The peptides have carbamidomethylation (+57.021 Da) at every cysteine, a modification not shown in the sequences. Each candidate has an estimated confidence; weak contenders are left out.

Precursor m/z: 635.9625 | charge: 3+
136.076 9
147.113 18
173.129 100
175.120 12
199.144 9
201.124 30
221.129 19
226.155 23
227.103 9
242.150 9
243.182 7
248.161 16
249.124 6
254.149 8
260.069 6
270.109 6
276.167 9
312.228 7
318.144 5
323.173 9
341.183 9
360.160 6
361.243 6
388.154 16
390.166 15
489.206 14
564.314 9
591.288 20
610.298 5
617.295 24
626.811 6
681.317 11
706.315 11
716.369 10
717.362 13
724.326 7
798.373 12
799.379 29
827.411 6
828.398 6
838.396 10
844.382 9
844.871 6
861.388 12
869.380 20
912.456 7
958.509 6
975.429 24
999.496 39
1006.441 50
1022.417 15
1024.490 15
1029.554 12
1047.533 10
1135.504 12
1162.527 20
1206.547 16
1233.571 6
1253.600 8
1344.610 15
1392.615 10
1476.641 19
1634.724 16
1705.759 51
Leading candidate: no confident match
Measured neutral mass: 1904.866 Da

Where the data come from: Taxon: Sordaria macrospora. Mycelium ground in liquid nitrogen, lysed, SDS-denatured; biotinylated proteins enriched on Strep-Tactin Sepharose, short SDS-PAGE, in-gel trypsin digest, C18 StageTips; nanoLC C18 50 cm, Q Exactive HF, HCD, label-free quantification (MaxQuant). Conditions of this sample: material: mycelium; medium: Sordaria Westergaard's medium with 50 nM biotin and 40 mg/L arginine; time: 4 days growth; treatment: biotin boost 10 µM, 30 min; extract: biotin affinity purification (Strep-Tactin). The protease here was trypsin. Mass spectrometer: Q Exactive HF. Fragments with a clear isotope pattern were recalculated as singly charged ions.